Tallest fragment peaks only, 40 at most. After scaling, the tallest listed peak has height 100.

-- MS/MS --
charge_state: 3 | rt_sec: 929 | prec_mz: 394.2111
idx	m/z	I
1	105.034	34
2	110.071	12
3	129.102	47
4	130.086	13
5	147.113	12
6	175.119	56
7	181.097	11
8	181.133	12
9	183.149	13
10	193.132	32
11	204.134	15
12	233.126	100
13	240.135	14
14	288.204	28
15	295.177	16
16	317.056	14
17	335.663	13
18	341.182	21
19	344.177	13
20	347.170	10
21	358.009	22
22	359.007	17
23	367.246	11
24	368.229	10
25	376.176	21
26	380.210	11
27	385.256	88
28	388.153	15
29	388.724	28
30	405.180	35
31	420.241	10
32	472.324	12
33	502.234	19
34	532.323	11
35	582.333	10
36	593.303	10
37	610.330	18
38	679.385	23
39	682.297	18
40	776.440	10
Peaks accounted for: 175.119 (y1), 288.204 (y2), 385.256 (y3), 193.132 (y3 2+), 582.333 (y5), 679.385 (y6), 776.440 (y7), 388.724 (y7 2+), 405.180 (b3), 502.234 (b4), 367.246 (y3-H2O), 368.229 (y3-NH3), 380.210 (y7-NH3 2+), 240.135 (b2-H2O), 341.182 (b3-CH4SO), 388.153 (b3-NH3), 181.097 (internal PT(-18.01))
Candidate peptides:
- KEM(+15.99)PPT(-18.01)NPIR [strong]
Mods: oxidation on M3 and dehydration on T6
Molecular formula: C51H85N15O15S
Mass error: +3.8 ppm
Explained intensity: 48%
Protein's organism: Homo sapiens
Stretches of unproven order: K1-M3, T6-N7

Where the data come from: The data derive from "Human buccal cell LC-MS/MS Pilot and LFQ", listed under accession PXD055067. Species sampled: Homo sapiens. The sample: material: buccal epithelial cells; clinical group: schizophrenia. Proteins were proteolysed with trypsin. Run on Q Exactive HF-X, fragmented with HCD.